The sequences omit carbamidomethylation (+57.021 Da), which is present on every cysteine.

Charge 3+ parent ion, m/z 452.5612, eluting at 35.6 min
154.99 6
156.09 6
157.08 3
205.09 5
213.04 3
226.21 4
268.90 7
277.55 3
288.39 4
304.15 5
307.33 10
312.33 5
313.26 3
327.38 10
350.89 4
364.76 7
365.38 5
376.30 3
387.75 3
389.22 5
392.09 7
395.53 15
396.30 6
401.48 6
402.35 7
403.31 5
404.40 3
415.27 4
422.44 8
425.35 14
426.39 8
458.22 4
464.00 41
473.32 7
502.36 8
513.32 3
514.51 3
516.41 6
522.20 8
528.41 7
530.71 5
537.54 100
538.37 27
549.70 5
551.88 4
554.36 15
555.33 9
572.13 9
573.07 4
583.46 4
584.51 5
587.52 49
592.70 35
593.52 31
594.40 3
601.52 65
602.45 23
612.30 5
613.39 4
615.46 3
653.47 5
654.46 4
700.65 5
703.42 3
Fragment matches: y1 +H = 156.09; y2 +R = 312.33; y3 +L = 425.35; y4 +E = 554.36; y5 +V = 653.47; y5++ = 327.38; y8++ +GSE = 464.00; y9++ +F = 537.54; y10++ +Q = 601.52; b2 +GP = 154.99; b7 = 703.42
Plausible peptides:
#1 GPQFGSEVELRH (99%)
Theoretical neutral mass: 1354.6630 Da
Precursor mass error: -0.9 ppm
Matched intensity: 39%
Bonds covered: 8 of 11
Cleavage: one end was not made by the enzyme
Order taken from the database: G1-P2, G5-E7

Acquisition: The sample was sourced from Sus scrofa domesticus. The study characterises the proteomes of boar epididymal spermatozoa, ejaculated spermatozoa and seminal plasma to identify seminal plasma proteins bound to ejaculated sperm. Pooled samples from several boars were separated by SDS-PAGE into 20 gel bands each, and each band was analysed by nanoLC-MS/MS, in technical triplicate for the sperm samples. Experimental condition: strain: Pietrain; material: ejaculated spermatozoa; health: mature fertile; fraction: gel band 3; extract: SDS extraction, SDS-PAGE in-gel tryptic digest. The proteins underwent trypsin digestion. The instrument was LTQ Orbitrap Velos, and the fragmentation method was CID. Fragment tolerance: 0.5 m/z.